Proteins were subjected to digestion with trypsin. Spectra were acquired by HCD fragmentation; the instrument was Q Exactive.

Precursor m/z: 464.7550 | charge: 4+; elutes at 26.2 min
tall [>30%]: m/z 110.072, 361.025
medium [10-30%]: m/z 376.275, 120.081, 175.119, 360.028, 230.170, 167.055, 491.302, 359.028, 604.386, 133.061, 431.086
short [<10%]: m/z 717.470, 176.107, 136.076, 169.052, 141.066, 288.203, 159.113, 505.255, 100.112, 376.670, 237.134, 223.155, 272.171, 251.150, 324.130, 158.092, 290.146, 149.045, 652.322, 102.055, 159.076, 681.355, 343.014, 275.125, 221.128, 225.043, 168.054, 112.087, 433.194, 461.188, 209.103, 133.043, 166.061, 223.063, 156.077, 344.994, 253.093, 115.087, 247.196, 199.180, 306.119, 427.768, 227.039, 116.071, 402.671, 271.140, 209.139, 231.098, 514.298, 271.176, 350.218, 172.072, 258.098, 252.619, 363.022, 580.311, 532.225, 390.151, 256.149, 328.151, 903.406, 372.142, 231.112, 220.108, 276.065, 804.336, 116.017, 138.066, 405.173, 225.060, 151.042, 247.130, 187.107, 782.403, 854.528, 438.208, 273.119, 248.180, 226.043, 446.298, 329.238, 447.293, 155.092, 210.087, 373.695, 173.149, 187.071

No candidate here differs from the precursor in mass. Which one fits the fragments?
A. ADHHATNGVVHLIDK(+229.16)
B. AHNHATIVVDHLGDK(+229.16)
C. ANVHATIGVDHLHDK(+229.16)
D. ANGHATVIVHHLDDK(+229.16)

Choice A, ADHHATNGVVHLIDK(+229.16).

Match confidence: 99%
Fragment assignments: 110.072 is imm. H, 376.275 is y1, 230.170 is cleaved tag, 491.302 is y2, 604.386 is y3, 717.470 is y4, 324.130 is b3, 159.076 is a2, 433.194 is a4, 461.188 is b4, 306.119 is b3-H2O, 427.768 is y5++, 402.671 is b8++, 271.140 is internal-NGV, 231.098 is b4++, 350.218 is internal-VHL, 532.225 is b5, 390.151 is internal-DHH, 903.406 is b9, 804.336 is b8, 854.528 is y5, 273.119 is internal-TNG, 187.071 is b2